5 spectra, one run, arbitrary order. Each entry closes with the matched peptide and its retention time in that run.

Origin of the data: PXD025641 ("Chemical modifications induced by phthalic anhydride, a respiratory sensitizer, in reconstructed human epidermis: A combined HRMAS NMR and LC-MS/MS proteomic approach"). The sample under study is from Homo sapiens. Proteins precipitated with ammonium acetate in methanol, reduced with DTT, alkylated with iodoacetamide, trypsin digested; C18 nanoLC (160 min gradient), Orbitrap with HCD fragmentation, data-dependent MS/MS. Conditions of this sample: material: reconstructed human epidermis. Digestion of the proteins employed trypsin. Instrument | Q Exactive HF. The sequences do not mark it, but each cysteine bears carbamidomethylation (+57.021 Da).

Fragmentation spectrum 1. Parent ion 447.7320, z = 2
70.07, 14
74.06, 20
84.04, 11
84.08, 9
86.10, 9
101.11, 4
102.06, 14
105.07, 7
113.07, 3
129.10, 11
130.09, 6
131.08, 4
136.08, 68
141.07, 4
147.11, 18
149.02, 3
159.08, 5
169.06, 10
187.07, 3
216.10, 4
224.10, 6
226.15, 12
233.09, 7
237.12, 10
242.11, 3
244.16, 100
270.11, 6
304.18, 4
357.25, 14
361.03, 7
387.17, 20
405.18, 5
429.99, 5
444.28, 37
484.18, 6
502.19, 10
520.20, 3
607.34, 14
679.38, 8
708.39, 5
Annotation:
mz,ion
147.11,y1
244.16,y2
357.25,y3
444.28,y4
607.34,y5
304.18,y5(2+)
708.39,y6
187.07,b2
129.10,y1-H2O
130.09,y1-NH3
226.15,y2-H2O
169.06,b2-H2O
270.11,b3-H2O
520.20,b5-H2O
102.06,a1
159.08,a2
70.07,imm. P
74.06,imm. T
84.04,imm. E-H2O
84.08,imm. K-NH3
86.10,imm. L/I
101.11,imm. K
136.08,imm. Y
Suggested sequence: EGTYSLPK
Estimated probability: 0.99
Not ruled out: none
RT: 54.4 min

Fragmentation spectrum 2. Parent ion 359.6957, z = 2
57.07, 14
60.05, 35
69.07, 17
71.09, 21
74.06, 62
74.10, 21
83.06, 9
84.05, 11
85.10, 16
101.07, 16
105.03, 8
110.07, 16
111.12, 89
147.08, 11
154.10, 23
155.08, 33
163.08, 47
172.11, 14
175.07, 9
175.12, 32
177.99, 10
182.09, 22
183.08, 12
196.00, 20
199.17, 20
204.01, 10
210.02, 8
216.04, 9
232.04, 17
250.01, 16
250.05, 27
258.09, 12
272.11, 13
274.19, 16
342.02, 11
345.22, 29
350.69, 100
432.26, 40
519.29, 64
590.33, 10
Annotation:
mz,ion
175.12,y1
274.19,y2
345.22,y3
432.26,y4
519.29,y5
590.33,y6
182.09,b2-H2O
183.08,b2-NH3
101.07,a1
172.11,a2
350.69,parent-H2O(2+)
60.05,imm. S
84.05,imm. Q-NH3
Suggested sequence: QASSAVR
Estimated probability: 0.99
Not ruled out: none
RT: 7.9 min

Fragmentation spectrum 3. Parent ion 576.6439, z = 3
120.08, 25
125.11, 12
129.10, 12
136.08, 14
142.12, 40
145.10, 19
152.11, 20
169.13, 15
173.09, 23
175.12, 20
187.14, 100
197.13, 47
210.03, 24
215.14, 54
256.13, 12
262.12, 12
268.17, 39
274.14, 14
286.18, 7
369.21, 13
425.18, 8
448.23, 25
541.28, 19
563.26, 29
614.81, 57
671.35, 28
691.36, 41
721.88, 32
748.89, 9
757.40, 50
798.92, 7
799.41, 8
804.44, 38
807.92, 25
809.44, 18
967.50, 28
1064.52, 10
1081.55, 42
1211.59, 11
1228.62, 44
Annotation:
mz,ion
175.12,y1
448.23,y3
563.26,y4
691.36,y5
804.44,y6
967.50,y7
1081.55,y8
541.28,y8(2+)
1228.62,y9
614.81,y9(2+)
671.35,y10(2+)
721.88,y11(2+)
757.40,y12(2+)
807.92,y13(2+)
215.14,b2
286.18,b3
1064.52,y8-NH3
1211.59,y9-NH3
748.89,y12-NH3(2+)
798.92,y13-H2O(2+)
799.41,y13-NH3(2+)
197.13,b2-H2O
268.17,b3-H2O
369.21,b4-H2O
187.14,a2
145.10,internal TA-CO
173.09,internal TA
256.13,internal TAT-H2O
262.12,internal FN
274.14,internal TAT
425.18,internal FNY
120.08,imm. F
136.08,imm. Y
Suggested sequence: LTATIFNYLKDCIR
Estimated probability: 0.99
Not ruled out: none
RT: 130.3 min

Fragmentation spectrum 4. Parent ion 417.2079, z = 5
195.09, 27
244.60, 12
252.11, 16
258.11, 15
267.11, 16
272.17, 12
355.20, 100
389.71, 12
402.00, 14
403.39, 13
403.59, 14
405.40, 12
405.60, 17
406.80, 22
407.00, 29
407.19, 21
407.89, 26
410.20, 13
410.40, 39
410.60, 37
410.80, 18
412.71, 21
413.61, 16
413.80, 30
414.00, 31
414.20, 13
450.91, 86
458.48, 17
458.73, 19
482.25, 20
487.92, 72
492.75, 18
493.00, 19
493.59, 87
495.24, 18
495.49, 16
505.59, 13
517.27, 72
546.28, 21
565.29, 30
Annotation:
mz,ion
272.17,y2
355.20,y6(2+)
412.71,y7(2+)
407.89,y10(3+)
450.91,y11(3+)
493.59,y12(3+)
517.27,y13(3+)
546.28,y14(3+)
565.29,y15(3+)
252.11,b2
195.09,b3(2+)
267.11,b5(2+)
482.25,y8-NH3(2+)
258.11,b5-H2O(2+)
413.61,parent-H2O(5+)
413.80,parent-NH3(5+)
414.00,parent-NH3(5+) iso1
414.20,parent-NH3(5+) iso2
Suggested sequence: NHHGSAQEQLRDGSRHPR
Estimated probability: 0.99
Not ruled out: none
RT: 13.8 min

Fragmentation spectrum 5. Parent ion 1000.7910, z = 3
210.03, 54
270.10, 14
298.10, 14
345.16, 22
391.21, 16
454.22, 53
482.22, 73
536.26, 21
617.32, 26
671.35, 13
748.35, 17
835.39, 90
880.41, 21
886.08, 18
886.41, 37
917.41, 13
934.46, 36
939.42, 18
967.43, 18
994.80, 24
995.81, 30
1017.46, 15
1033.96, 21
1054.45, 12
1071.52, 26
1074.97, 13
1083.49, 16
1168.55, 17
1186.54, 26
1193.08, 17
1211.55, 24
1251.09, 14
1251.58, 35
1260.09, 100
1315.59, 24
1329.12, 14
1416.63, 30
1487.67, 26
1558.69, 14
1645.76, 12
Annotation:
mz,ion
617.32,y6
748.35,y7
835.39,y8
934.46,y9
1071.52,y10
536.26,y10(2+)
1186.54,y11
1315.59,y12
1416.63,y13
1487.67,y14
1558.69,y15
917.41,y18(2+)
1017.46,y20(2+)
1074.97,y21(2+)
1211.55,y24(2+)
1260.09,y25(2+)
886.08,y26(3+)
939.42,y27(3+)
345.16,b3
482.22,b4
967.43,b9
1033.96,b20(2+)
1083.49,b21(2+)
1168.55,y11-H2O
1251.09,y25-H2O(2+)
1251.58,y25-NH3(2+)
454.22,a4
994.80,parent-H2O(3+)
270.10,internal CH-CO
298.10,internal CH
886.41,y26(3+) iso1
Suggested sequence: ALCHPSSVDSLSTSAATEDHVSMGGWAAR
Estimated probability: 0.99
Not ruled out: none
RT: 96.4 min